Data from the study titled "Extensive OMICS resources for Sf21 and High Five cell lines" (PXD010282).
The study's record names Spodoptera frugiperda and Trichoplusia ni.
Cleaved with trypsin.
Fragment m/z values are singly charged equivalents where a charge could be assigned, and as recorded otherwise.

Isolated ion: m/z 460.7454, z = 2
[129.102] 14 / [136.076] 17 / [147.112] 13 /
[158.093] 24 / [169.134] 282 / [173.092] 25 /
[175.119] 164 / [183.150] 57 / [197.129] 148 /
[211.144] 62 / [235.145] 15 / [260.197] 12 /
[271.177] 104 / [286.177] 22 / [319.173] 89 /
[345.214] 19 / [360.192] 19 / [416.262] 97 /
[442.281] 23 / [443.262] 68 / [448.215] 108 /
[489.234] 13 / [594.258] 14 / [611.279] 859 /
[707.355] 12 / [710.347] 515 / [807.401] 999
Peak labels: {"y(1)": 175.119, "y(3)": 319.173, "y(4)": 448.215, "y(5)": 611.279, "y(6)": 710.347, "y(7)": 807.401, "b(2)": 211.144, "y(1)-NH3": 158.093, "y(5)-NH3": 594.258, "a(2)": 183.150, "PV-CO internal": 169.134, "PV internal": 197.129, "PVY internal": 360.192, "PVYE internal": 489.234, "Imm-Y": 136.076}
Candidate sequences:
#1 IPVYEGSR - 0.99
Mods: none; Elemental formula: C41H65N11O13; Matched intensity: 89%; Bonds covered: 6 of 7; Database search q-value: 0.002; Neutral mass: 919.476 Da